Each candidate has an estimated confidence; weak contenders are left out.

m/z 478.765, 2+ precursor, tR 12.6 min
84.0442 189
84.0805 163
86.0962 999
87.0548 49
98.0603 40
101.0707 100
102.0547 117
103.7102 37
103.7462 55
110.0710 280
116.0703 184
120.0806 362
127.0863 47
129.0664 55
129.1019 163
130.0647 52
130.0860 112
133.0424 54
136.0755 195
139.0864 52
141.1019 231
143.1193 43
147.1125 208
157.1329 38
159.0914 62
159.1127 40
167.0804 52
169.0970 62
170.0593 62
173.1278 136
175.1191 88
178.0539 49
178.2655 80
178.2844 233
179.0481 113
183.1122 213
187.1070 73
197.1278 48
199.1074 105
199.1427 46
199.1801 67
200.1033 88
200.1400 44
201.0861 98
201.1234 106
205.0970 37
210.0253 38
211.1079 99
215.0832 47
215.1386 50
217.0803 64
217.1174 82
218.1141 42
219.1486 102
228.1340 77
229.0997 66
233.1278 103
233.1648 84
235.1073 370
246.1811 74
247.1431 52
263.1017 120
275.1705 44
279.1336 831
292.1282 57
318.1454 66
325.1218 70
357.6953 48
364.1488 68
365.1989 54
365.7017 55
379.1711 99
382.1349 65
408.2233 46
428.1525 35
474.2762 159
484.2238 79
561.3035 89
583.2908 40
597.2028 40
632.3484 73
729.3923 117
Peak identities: [(147.1125, "y1 +K"), (246.1811, "y2 +V"), (474.2762, "y4 +PM"), (561.3035, "y5 +S"), (632.3484, "y6 +A"), (729.3923, "y7 +P"), (365.1989, "y7²⁺"), (228.1340, "b2 +LN"), (129.1019, "y1-H2O"), (130.0860, "y1-NH3"), (211.1079, "b2-NH3"), (200.1400, "a2"), (484.2238, "int. PASPM"), (583.2908, "int. PASPMV"), (84.0805, "imm(K-NH3)"), (86.0962, "imm(L/I)"), (87.0548, "imm(N)")]
Best hit: LNPASPMVK
Match confidence: 0.90
Not ruled out: n/a
Modified residues: none
Elemental formula: C42H73N11O12S
Cleavages seen: 6 of 8
Taxon: Homo sapiens
Peptide ends: one end was not made by the enzyme
Order taken from the database: L1-N2, P6-M7

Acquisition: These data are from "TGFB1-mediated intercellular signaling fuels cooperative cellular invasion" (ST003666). Taxonomy: Homo sapiens. Sample conditions: material: conditioned medium; strain: follower subpopulation. Digestion protease: trypsin. Fragmentation: HCD; instrument: Thermo Orbitrap Fusion Lumos Tribrid.